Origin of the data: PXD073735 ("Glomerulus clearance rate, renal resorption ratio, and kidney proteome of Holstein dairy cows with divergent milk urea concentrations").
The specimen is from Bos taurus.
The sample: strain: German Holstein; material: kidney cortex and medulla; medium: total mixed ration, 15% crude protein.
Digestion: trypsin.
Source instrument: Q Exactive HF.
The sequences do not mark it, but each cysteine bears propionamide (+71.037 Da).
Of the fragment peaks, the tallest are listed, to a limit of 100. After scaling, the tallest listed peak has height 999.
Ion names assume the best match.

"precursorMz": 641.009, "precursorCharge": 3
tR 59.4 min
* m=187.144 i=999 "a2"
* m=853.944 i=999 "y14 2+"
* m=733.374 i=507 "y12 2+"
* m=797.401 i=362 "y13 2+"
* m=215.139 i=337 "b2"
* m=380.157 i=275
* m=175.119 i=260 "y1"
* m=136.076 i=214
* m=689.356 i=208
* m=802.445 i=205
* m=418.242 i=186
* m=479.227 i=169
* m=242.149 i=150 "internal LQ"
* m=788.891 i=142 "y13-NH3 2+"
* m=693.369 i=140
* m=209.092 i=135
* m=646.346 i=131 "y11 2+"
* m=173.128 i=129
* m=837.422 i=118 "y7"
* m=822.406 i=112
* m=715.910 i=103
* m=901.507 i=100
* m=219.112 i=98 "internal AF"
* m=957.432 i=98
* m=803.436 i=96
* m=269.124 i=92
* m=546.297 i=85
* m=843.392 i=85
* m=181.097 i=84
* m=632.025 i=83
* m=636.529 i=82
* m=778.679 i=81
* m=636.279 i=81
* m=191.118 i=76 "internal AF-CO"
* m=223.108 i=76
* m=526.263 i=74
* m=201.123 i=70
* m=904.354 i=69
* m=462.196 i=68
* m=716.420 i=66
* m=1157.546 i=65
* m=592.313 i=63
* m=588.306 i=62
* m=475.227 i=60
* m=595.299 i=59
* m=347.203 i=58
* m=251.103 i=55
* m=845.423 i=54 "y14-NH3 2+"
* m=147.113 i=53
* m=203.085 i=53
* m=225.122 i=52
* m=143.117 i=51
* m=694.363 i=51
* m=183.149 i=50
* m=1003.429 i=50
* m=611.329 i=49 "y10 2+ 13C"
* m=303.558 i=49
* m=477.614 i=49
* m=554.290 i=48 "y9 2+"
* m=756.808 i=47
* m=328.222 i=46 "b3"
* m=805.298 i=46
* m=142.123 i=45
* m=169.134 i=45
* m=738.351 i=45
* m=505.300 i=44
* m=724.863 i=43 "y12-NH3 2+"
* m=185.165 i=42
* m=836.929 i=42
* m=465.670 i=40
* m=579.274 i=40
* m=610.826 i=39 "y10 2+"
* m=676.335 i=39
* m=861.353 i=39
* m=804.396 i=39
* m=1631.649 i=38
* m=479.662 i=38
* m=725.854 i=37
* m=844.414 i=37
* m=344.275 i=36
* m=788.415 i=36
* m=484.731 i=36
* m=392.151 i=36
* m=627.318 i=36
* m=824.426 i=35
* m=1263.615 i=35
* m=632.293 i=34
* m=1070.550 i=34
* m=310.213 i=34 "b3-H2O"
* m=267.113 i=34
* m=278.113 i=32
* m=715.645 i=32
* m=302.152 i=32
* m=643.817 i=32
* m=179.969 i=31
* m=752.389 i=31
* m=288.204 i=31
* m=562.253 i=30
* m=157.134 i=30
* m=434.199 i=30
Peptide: TILQCALNRPAFFAER, probability 99%
Modified residues: only the fixed ones; Molecular formula: C86H137N25O23S; Calculated monoisotopic mass: 1920.0040 Da; Intensity explained: 45%; Backbone bonds with an ion: 8 of 15; Protein: Annexin A7 (ANXA7, P20072); Measured neutral mass: 1920.005 Da; Order not shown by the fragments: T1-I2, N8-R9, P10-E15
Another precursor seems to contribute: YMNGHSDVVMGLVSLNSESLHDR (4+, m/z 640.80): y5 627.318, b7 805.298, y7 843.392, y8 957.432, b9 1003.429